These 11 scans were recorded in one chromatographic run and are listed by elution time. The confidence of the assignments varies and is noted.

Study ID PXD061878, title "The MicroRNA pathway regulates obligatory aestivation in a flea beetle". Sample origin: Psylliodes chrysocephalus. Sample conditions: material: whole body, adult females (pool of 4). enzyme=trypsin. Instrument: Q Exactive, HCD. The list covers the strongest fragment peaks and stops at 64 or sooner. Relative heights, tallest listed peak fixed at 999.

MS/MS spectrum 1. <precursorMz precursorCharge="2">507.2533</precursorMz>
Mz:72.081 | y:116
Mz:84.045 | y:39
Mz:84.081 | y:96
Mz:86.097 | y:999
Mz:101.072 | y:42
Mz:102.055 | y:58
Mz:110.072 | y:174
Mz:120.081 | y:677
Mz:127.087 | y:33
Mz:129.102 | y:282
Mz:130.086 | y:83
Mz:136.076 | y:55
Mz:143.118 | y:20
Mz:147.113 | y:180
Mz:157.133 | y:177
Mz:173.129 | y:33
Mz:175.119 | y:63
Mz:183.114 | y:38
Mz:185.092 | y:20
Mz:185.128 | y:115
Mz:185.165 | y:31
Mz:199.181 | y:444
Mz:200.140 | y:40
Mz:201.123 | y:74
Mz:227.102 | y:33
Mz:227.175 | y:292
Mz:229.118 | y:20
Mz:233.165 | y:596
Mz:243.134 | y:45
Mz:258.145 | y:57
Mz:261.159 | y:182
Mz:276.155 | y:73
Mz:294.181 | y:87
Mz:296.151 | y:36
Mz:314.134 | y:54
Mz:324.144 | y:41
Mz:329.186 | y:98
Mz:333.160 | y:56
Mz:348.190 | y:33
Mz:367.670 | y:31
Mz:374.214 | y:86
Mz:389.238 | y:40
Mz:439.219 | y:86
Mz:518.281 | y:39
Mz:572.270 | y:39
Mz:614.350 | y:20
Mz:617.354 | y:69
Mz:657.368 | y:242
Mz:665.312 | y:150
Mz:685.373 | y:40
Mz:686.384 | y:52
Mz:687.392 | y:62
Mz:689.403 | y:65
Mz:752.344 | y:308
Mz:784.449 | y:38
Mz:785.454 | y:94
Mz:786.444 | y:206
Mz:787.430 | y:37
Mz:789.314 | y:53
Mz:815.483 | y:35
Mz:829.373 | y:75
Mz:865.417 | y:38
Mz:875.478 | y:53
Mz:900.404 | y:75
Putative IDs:
#1 FLSPEYEK at M+1 (confidence 0.99)
Neutral mass: 1012.492 Da (M+1 peak)
Marked peaks: 147.113 y1 | 276.155 y2 | 439.219 y3 | 665.312 y5 | 333.160 y5^2 | 752.344 y6 | 261.159 b2 | 348.190 b3 | 129.102 y1-18 | 130.086 y1-17 | 258.145 y2-18 | 367.670 y6-18^2 | 233.165 a2 | 173.129 internal LS-28 | 183.114 internal LS-18 | 185.092 internal SP | 201.123 internal LS | 227.102 internal PE | 314.134 internal SPE | 84.045 Imm-E-18 | 84.081 Imm-K-17 | 86.097 Imm-L/I | 102.055 Imm-E | 120.081 Imm-F | 136.076 Imm-Y

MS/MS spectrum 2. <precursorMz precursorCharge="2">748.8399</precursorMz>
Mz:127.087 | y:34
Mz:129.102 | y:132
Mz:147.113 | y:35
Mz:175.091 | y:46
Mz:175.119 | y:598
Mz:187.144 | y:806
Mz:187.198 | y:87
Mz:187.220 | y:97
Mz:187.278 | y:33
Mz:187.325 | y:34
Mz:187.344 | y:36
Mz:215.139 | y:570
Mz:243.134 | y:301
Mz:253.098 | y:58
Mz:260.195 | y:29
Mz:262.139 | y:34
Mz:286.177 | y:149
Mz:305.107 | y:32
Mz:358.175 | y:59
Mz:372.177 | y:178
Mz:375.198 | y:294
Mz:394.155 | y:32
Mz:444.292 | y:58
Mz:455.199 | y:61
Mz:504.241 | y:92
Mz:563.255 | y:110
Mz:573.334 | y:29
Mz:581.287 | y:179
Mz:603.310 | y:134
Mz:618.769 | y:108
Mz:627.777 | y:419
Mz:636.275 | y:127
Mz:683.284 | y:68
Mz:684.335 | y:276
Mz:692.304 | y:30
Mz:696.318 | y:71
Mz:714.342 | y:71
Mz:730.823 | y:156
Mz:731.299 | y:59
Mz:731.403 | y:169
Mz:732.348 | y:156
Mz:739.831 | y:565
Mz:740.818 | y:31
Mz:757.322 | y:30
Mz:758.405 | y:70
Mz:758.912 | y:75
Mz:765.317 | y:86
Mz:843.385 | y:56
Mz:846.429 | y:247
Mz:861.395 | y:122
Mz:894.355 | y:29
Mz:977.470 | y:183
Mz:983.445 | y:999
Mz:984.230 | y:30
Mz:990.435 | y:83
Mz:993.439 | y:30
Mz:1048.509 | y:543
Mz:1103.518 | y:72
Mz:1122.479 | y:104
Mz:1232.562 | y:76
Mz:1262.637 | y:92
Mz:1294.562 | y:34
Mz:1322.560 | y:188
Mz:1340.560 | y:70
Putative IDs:
#1 IEELEEEVEAER plus a sodium ion in place of a proton (+21.982 Da), site not determined (confidence 0.90)
Neutral mass: 1495.665 Da
Marked peaks: 175.119 y1 | 375.198 y3 | 504.241 y4 | 603.310 y5 | 732.348 y6 | 861.395 y7 | 990.435 y8 | 1103.518 y9 | 627.777 y10^2 | 692.304 y11^2 | 243.134 b2 | 394.155 b3 | 765.317 b6 | 993.439 b8 | 1122.479 b9 | 1322.560 b11 | 358.175 y3-17 | 714.342 y6-18 | 843.385 y7-18 | 618.769 y10-18^2 | 683.284 y11-18^2 | 215.139 a2 | 1294.562 a11 | 739.831 precursor-18^2 | 372.177 internal LEE

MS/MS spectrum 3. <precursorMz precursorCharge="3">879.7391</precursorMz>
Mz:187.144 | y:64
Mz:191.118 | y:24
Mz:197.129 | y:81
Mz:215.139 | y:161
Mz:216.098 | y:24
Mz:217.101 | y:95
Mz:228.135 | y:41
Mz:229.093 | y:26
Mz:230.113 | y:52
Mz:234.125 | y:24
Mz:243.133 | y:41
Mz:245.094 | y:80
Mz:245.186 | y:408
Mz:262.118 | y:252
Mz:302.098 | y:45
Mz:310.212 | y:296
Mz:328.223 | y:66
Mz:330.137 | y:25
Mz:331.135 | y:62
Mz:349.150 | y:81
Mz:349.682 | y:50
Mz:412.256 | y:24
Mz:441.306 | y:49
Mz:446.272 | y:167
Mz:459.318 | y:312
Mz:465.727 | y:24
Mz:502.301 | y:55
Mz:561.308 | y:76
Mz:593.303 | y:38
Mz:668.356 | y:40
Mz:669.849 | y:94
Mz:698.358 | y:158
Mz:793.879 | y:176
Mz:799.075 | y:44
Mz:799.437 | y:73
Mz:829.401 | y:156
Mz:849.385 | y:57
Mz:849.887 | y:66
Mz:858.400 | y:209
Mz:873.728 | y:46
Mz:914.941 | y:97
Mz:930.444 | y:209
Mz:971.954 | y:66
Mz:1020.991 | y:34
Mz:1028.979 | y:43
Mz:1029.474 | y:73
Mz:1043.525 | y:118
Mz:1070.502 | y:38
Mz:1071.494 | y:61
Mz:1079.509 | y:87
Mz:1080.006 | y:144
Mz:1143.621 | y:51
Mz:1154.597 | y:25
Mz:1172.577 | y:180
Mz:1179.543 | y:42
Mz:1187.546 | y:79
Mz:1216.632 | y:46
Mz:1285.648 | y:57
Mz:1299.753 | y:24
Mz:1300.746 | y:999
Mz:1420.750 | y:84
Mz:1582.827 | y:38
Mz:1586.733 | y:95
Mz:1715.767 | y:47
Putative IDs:
#1 FNSETNNLEGDEIELTMHDGTIR at M+2 (confidence 0.99)
Neutral mass: 2636.195 Da (M+2 peak)
Marked peaks: 446.272 y4 | 698.358 y6 | 349.682 y6^2 | 829.401 y7 | 930.444 y8 | 465.727 y8^2 | 1043.525 y9 | 1172.577 y10 | 1285.648 y11 | 1586.733 y14 | 793.879 y14^2 | 1715.767 y15 | 858.400 y15^2 | 914.941 y16^2 | 971.954 y17^2 | 1028.979 y18^2 | 1079.509 y19^2 | 1187.546 y21^2 | 262.118 b2 | 349.150 b3 | 849.385 y15-18^2 | 849.887 y15-17^2 | 1070.502 y19-18^2 | 245.094 b2-17 | 331.135 b3-18 | 234.125 a2 | 187.144 internal LT-28 | 197.129 internal LT-18 | 215.139 internal LT | 216.098 internal TN | 228.135 internal NL | 229.093 internal NN | 243.133 internal LE | 302.098 internal EGD | 1029.474 y18^2 M+1 | 1080.006 y19^2 M+1

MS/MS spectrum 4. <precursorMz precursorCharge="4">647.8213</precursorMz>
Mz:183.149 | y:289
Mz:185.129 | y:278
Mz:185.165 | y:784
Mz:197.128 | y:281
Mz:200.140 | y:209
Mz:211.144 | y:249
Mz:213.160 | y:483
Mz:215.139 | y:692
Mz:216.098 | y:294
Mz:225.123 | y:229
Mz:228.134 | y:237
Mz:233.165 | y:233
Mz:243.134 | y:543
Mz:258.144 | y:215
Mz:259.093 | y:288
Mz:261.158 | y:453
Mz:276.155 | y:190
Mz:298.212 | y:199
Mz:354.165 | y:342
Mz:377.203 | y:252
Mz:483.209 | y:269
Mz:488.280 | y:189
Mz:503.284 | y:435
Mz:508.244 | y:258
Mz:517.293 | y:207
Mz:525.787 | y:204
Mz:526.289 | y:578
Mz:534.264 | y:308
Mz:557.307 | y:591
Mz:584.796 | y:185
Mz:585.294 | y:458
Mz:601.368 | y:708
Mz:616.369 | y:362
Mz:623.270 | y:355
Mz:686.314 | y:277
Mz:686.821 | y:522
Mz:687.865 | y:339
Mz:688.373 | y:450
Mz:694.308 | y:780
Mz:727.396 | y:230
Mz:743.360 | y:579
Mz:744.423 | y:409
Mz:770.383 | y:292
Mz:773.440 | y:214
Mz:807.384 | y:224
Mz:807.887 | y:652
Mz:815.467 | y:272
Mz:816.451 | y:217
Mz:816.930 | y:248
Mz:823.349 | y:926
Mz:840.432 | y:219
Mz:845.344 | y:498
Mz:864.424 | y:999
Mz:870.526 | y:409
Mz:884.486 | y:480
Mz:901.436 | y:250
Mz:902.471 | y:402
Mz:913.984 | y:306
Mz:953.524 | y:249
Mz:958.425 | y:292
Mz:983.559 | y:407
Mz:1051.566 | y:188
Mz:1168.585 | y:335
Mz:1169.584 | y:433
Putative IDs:
#1 KEWIKPIMFSGGIGSMEADMTEK at M+3 (confidence 0.90)
Neutral mass: 2587.256 Da (M+3 peak)
Marked peaks: 276.155 y2 | 377.203 y3 | 508.244 y4 | 623.270 y5 | 694.308 y6 | 823.349 y7 | 258.144 b2 | 557.307 b4 | 687.865 b12^2 | 688.373 b12^2 M+1

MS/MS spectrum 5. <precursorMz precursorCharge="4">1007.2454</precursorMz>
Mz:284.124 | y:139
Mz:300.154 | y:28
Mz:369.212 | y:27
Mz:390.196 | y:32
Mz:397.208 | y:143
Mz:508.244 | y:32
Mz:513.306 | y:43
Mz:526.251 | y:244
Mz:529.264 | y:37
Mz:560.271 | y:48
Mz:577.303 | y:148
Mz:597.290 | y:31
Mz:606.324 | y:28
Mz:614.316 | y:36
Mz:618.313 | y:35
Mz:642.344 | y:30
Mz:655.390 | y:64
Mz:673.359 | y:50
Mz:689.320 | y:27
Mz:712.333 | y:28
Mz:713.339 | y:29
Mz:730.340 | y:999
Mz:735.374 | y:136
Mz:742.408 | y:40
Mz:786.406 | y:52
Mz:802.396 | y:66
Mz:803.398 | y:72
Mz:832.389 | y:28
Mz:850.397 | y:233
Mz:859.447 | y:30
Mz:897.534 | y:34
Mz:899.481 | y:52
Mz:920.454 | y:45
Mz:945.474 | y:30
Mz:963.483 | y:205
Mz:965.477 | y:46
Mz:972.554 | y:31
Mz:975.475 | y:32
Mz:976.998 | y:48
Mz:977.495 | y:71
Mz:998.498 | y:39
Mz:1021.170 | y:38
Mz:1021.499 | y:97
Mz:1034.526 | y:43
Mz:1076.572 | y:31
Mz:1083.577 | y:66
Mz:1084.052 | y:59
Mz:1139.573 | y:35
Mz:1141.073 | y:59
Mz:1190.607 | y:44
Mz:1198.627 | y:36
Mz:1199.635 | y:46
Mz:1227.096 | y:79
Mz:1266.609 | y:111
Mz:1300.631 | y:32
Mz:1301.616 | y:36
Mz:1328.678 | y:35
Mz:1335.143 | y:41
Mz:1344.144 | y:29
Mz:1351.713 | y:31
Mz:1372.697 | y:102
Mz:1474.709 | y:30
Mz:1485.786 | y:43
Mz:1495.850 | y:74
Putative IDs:
#1 TENGVLKPGTDKENDQLLNVDGDFSFNLLDGTPM(+15.99)SVK at M+2 (confidence 0.90)
Neutral mass: 4024.952 Da (M+2 peak)
Marked peaks: 577.303 y5 | 735.374 y7 | 850.397 y8 | 963.483 y9 | 1076.572 y10 | 1190.607 y11 | 786.406 y14^2 | 614.316 b6 | 742.408 b7 | 920.454 b17^2 | 976.998 b18^2 | 1141.073 b21^2 | 1227.096 b23^2 | 1300.631 b24^2 | 1344.144 b25^2 | 1474.709 b27^2 | 1021.170 b28^3 | 513.306 y5-64 | 560.271 y5-17 | 832.389 y8-18 | 899.481 y9-64 | 945.474 y9-18 | 597.290 b6-17 | 1335.143 b25-18^2 | 977.495 b18^2 M+1 | 1021.499 b28^3 M+1

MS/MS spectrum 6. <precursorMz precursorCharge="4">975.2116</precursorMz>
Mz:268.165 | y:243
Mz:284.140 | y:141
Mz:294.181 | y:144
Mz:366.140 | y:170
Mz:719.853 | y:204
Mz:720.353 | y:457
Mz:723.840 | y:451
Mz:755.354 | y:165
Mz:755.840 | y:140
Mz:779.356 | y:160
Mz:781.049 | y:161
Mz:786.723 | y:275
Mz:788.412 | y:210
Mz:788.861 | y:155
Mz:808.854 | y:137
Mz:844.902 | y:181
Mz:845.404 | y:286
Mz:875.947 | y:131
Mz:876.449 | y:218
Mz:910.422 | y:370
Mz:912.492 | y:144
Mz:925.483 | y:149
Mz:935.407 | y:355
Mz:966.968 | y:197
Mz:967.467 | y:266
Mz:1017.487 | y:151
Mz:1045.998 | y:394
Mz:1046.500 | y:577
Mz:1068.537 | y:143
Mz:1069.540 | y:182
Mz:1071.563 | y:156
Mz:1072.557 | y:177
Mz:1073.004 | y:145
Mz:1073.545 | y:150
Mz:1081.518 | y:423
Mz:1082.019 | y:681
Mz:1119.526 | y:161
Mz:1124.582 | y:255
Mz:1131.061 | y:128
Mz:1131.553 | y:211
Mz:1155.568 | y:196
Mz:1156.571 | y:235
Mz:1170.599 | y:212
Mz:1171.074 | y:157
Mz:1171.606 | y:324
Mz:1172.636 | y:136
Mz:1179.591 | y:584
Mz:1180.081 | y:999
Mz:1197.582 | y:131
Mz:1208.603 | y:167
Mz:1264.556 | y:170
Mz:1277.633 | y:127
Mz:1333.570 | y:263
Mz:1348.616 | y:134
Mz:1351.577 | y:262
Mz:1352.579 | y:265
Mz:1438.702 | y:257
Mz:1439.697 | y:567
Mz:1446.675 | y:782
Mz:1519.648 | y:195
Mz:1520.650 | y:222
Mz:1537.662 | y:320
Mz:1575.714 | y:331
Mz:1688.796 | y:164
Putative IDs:
#1 LMDYGFHAPTMSWPVAGTLMIEPTESEDKQELDR at M+3 (confidence 0.90)
Neutral mass: 3896.817 Da (M+3 peak)
Marked peaks: 1119.526 y9 | 1446.675 y12 | 723.840 y12^2 | 1575.714 y13 | 1688.796 y14 | 844.902 y14^2 | 910.422 y15^2 | 966.968 y16^2 | 1017.487 y17^2 | 1045.998 y18^2 | 1081.518 y19^2 | 1131.061 y20^2 | 1179.591 y21^2 | 786.723 y21^3 | 935.407 b8 | 1264.556 b11 | 1351.577 b12 | 1537.662 b13 | 779.356 y13-18^2 | 1073.004 y19-17^2 | 1171.074 y21-17^2 | 1333.570 b12-18 | 1519.648 b13-18 | 808.854 b14-18^2 | 268.165 internal PVA | 284.140 internal WP | 845.404 y14^2 M+1 | 967.467 y16^2 M+1 | 1046.500 y18^2 M+1 | 1082.019 y19^2 M+1 | 1352.579 b12 M+1 | 1520.650 b13-18 M+1

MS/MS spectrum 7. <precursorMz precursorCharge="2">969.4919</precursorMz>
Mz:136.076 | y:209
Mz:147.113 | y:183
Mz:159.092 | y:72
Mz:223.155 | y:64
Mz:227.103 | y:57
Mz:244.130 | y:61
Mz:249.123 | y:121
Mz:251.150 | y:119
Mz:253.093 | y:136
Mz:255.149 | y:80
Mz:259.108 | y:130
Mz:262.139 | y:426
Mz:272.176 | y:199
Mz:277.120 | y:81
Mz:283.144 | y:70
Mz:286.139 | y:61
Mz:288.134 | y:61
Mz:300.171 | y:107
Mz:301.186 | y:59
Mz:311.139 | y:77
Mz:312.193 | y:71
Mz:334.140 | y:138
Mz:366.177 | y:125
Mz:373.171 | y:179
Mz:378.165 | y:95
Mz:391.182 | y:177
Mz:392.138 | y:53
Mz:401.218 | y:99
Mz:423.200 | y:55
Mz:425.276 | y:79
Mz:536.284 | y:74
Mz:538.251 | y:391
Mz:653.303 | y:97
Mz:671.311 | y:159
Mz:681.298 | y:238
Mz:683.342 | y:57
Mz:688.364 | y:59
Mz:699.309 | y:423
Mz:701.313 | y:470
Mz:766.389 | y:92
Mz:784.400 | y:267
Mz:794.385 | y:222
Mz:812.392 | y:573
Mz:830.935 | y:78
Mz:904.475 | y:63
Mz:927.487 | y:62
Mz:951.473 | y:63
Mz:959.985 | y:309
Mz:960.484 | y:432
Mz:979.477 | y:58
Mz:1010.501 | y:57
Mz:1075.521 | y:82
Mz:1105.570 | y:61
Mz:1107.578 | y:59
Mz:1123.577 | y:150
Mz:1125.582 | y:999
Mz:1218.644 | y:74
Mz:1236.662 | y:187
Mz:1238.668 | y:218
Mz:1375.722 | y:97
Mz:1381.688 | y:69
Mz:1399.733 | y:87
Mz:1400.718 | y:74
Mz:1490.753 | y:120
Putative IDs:
#1 EFGIDHLPTLIYFEDK at M+1 (confidence 0.99)
Neutral mass: 1936.969 Da (M+1 peak)
Marked peaks: 147.113 y1 | 262.139 y2 | 391.182 y3 | 538.251 y4 | 701.313 y5 | 927.487 y7 | 1125.582 y9 | 1238.668 y10 | 1375.722 y11 | 688.364 y11^2 | 1490.753 y12 | 830.935 y14^2 | 904.475 y15^2 | 277.120 b2 | 334.140 b3 | 699.309 b6 | 812.392 b7 | 1010.501 b9 | 1123.577 b10 | 1236.662 b11 | 1399.733 b12 | 244.130 y2-18 | 373.171 y3-18 | 1107.578 y9-18 | 259.108 b2-18 | 681.298 b6-18 | 794.385 b7-18 | 1105.570 b10-18 | 1218.644 b11-18 | 249.123 a2 | 671.311 a6 | 784.400 a7 | 959.985 precursor-18^2 | 960.484 precursor-17^2 | 223.155 internal HL-28 | 251.150 internal HL | 253.093 internal DH | 283.144 internal YF-28 | 286.139 internal GID | 311.139 internal YF | 312.193 internal LPT | 366.177 internal IDH | 423.200 internal GIDH | 425.276 internal LPTL | 136.076 Imm-Y

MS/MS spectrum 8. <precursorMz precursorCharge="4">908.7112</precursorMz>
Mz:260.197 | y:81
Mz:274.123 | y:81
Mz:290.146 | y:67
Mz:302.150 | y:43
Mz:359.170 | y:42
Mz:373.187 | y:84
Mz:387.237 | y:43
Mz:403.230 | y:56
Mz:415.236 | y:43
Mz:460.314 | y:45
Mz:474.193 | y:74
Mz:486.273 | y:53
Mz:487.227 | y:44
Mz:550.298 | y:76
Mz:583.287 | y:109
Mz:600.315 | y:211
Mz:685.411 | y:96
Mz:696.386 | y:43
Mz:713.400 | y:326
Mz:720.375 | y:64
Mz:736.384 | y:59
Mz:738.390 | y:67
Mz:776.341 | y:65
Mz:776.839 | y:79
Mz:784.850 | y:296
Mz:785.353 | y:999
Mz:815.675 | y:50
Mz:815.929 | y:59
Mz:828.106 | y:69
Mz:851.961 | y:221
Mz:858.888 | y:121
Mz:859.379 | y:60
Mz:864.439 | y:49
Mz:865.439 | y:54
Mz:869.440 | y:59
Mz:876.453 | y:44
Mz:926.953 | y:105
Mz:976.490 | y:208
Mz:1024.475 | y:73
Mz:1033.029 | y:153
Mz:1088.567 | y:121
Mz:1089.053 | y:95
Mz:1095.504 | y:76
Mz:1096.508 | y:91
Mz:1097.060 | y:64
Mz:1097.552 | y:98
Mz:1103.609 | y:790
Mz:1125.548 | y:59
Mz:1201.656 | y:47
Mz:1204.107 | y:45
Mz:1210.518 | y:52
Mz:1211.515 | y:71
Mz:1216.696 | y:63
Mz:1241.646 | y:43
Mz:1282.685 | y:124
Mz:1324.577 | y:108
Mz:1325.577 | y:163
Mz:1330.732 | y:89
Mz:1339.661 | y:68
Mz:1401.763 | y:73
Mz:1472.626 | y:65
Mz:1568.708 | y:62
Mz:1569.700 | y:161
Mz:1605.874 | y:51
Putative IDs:
#1 YTLFNVGTSAAVDVQLVDNGFHPEAFEVVGGHLK at M+1 (confidence 0.90)
Neutral mass: 3630.816 Da (M+1 peak)
Marked peaks: 260.197 y2 | 1282.685 y12 | 869.440 y16^2 | 926.953 y17^2 | 976.490 y18^2 | 1033.029 y19^2 | 1097.060 y20^2 | 1204.107 y22^2 | 738.390 b6 | 1125.548 b11 | 1339.661 b13 | 720.375 b6-18 | 1097.552 y20^2 M+1

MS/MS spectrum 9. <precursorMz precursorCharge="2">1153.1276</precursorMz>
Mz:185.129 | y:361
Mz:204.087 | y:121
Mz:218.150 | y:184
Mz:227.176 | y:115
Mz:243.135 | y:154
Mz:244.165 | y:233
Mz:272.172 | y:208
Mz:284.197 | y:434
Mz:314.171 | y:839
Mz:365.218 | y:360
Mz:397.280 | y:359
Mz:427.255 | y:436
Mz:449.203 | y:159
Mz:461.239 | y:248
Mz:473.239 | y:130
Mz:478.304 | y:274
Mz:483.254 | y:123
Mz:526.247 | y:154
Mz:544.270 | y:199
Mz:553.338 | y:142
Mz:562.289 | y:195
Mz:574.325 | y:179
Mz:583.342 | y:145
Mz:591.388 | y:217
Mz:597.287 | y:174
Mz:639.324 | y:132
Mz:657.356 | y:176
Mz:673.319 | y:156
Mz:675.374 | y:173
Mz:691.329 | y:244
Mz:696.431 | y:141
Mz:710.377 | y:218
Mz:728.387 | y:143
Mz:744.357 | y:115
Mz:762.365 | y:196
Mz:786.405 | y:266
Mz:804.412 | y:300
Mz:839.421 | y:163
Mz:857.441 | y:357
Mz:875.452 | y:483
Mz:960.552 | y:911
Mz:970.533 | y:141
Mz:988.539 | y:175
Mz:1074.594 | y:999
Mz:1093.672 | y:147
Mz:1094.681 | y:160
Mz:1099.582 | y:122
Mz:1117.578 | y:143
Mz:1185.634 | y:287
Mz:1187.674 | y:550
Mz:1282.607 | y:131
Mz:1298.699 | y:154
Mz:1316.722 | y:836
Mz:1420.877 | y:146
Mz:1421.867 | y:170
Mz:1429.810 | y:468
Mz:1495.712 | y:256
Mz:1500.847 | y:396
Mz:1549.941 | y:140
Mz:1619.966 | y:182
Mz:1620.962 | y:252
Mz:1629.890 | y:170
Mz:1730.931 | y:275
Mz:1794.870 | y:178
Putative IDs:
#1 AIELFTEAIEINPNSALLFAK at M+1 (confidence 0.99)
Neutral mass: 2304.241 Da (M+1 peak)
Marked peaks: 218.150 y2 | 365.218 y3 | 478.304 y4 | 591.388 y5 | 960.552 y9 | 1074.594 y10 | 1187.674 y11 | 1316.722 y12 | 1429.810 y13 | 1500.847 y14 | 1629.890 y15 | 1730.931 y16 | 185.129 b2 | 314.171 b3 | 427.255 b4 | 574.325 b5 | 675.374 b6 | 804.412 b7 | 875.452 b8 | 988.539 b9 | 1117.578 b10 | 1298.699 y12-18 | 657.356 b6-18 | 786.405 b7-18 | 857.441 b8-18 | 970.533 b9-18 | 227.176 internal LL | 243.135 internal IE | 449.203 internal FTEA | 483.254 internal PNSAL

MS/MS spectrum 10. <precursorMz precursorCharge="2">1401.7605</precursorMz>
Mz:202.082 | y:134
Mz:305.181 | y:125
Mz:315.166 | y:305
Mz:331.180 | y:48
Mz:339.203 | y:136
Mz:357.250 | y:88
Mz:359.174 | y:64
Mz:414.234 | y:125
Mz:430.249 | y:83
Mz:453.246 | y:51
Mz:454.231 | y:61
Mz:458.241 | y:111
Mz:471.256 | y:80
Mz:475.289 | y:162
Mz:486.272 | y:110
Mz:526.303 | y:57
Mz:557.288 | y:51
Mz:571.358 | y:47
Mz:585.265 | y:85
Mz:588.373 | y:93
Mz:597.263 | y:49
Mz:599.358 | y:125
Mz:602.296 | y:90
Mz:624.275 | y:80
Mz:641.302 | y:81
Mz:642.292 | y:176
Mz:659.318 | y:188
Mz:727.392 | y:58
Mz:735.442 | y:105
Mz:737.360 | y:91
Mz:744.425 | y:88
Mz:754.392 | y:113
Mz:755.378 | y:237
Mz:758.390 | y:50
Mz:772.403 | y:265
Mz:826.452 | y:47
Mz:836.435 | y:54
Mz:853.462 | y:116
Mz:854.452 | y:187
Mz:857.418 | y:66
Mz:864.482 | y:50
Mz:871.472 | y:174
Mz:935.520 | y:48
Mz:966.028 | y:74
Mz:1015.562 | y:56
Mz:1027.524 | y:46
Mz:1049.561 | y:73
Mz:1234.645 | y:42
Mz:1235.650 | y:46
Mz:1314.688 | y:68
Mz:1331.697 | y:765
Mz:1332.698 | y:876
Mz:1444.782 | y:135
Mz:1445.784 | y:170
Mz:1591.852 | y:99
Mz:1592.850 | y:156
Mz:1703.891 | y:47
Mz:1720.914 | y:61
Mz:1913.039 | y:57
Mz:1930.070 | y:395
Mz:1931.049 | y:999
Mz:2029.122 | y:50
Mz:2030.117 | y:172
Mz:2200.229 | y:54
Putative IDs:
#1 SNLVGMGIVPLQFLPGQNAEFLGLTGK at M+2 (confidence 0.60)
#2 SNLVGMGIVPLQ(+0.98)FLPGQNAEFLGLTGK at M+1 (confidence 0.35)
Neutral mass: 2801.506 Da (M+2 peak)
Marked peaks, taking the likeliest candidate: 305.181 y3 | 475.289 y5 | 588.373 y6 | 735.442 y7 | 864.482 y8 | 935.520 y9 | 1049.561 y10 | 1234.645 y12 | 1331.697 y13 | 1444.782 y14 | 1591.852 y15 | 2029.122 y19 | 202.082 b2 | 315.166 b3 | 414.234 b4 | 471.256 b5 | 602.296 b6 | 659.318 b7 | 772.403 b8 | 871.472 b9 | 453.246 b5-18 | 454.231 b5-17 | 585.265 b6-17 | 641.302 b7-18 | 642.292 b7-17 | 754.392 b8-18 | 755.378 b8-17 | 853.462 b9-18 | 854.452 b9-17 | 339.203 internal PLQ | 359.174 internal GMGI | 486.272 internal PLQF | 597.263 internal PGQNAE | 599.358 internal PLQFL | 1235.650 y12 M+1 | 1332.698 y13 M+1 | 1445.784 y14 M+1 | 1592.850 y15 M+1 | 2030.117 y19 M+1

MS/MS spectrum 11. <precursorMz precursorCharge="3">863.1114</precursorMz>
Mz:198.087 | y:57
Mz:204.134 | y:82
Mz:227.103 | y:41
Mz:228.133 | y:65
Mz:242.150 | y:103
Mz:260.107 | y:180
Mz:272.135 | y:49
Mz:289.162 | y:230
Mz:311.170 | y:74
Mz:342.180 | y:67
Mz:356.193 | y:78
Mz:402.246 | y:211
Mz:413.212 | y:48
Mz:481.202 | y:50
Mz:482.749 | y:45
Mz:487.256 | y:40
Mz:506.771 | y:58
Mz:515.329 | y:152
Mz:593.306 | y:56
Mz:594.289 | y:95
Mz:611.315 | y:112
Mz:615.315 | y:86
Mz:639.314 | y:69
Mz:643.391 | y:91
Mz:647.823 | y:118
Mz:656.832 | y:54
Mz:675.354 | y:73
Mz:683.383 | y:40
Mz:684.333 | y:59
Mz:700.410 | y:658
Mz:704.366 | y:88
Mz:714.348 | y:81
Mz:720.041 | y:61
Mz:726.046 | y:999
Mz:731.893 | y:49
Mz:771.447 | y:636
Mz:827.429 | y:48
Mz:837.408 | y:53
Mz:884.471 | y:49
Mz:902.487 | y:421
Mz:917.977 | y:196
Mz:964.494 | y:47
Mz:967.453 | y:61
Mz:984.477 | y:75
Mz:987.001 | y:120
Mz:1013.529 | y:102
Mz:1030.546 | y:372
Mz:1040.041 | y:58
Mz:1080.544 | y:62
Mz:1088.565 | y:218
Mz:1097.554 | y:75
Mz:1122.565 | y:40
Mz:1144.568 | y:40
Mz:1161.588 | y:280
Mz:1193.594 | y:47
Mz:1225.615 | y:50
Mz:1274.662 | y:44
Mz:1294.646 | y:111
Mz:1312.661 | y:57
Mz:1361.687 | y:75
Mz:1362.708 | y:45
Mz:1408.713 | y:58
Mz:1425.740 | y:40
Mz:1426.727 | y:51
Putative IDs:
#1 GALNGPTPEFLQSLMQMAGQIINR at M+1 (confidence 0.99)
Neutral mass: 2586.312 Da (M+1 peak)
Marked peaks: 289.162 y2 | 402.246 y3 | 515.329 y4 | 643.391 y5 | 700.410 y6 | 771.447 y7 | 902.487 y8 | 1030.546 y9 | 1161.588 y10 | 1274.662 y11 | 242.150 b3 | 356.193 b4 | 413.212 b5 | 611.315 b7 | 837.408 b9 | 984.477 b10 | 1097.554 b11 | 1225.615 b12 | 1312.661 b13 | 1425.740 b14 | 272.135 y2-17 | 683.383 y6-17 | 1013.529 y9-17 | 1144.568 y10-17 | 593.306 b7-18 | 594.289 b7-17 | 967.453 b10-17 | 1080.544 b11-17 | 1294.646 b13-18 | 1408.713 b14-17 | 227.103 internal PE | 228.133 internal LN | 260.107 internal MQ | 487.256 internal PEFL | 615.315 internal PEFLQ